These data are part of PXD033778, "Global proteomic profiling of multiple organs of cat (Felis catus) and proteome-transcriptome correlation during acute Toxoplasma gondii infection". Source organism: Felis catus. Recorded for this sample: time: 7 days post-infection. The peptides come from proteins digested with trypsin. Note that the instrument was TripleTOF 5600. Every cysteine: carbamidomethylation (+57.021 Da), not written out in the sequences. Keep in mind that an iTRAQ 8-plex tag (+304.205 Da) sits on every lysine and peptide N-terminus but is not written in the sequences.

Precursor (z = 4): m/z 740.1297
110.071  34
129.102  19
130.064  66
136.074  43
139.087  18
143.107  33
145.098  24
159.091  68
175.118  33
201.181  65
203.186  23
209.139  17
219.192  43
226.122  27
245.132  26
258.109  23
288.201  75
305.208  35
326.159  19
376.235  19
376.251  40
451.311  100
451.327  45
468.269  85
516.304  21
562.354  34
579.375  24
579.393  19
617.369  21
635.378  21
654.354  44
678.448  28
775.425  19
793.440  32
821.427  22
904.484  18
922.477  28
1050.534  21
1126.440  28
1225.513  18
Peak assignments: 451.311 y1, 579.375 y2, 678.448 y3, 376.251 b1, 635.378 b4, 922.477 b6, 1050.534 b7, 562.354 y2-NH3, 516.304 b3-H2O, 904.484 b6-H2O, 159.091 immonium W
Peptide: AGTTWTQEIVDMIQNDGDVQK (prob. 0.90)
Formula: C113[13C]14H205N33[15N]2O43S
Precursor mass error: -5.6 ppm
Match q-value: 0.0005
Measured neutral mass: 2956.490 Da
Order not fixed by the main ion series: G2-T4, W5-T6, E8-D18